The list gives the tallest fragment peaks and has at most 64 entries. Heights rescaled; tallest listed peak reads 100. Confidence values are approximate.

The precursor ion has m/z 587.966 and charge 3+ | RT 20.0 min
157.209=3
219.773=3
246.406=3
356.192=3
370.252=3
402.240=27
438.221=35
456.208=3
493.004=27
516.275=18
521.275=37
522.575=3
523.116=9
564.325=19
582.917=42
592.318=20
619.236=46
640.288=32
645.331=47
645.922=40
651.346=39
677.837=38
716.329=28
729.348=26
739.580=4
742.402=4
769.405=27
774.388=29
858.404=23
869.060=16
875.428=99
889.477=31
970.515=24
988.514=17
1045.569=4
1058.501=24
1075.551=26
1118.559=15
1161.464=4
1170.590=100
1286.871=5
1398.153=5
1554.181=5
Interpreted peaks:
402.240: y3
645.331: y5
774.388: y6
1170.590: y10
521.275: b4
592.318: b5
875.428: b8
438.221: b8 2+
988.514: b9
742.402: b7-H2O
858.404: b8-NH3
970.515: b9-H2O
Putative peptide: KYQTAPADIENELNR (fairly high, 90%)
Theoretical neutral mass: 1760.8693 Da
Intensity explained: 46%
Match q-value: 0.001
From protein: 60S ribosomal protein (AM587_10010919, W2GLV7)
Protein positions: 136-150
Precursor neutral mass: 1760.876 Da
Order not fixed by the main ion series: K1-T4, P6-D8, N11-E12, L13-R15

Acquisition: The sample analysed here came from Phytophthora nicotianae. The study asks which membrane proteins of Phytophthora parasitica zoospores could mediate environmental sensing, and whether they are polarized between flagella and cell body. Flagella and cell bodies were separated by vortexing, enriched for membrane proteins, gel-fractionated into bands and analysed by label-free LC-MS/MS in four biological replicates per fraction. The digestion used trypsin. Run on timsTOF Pro.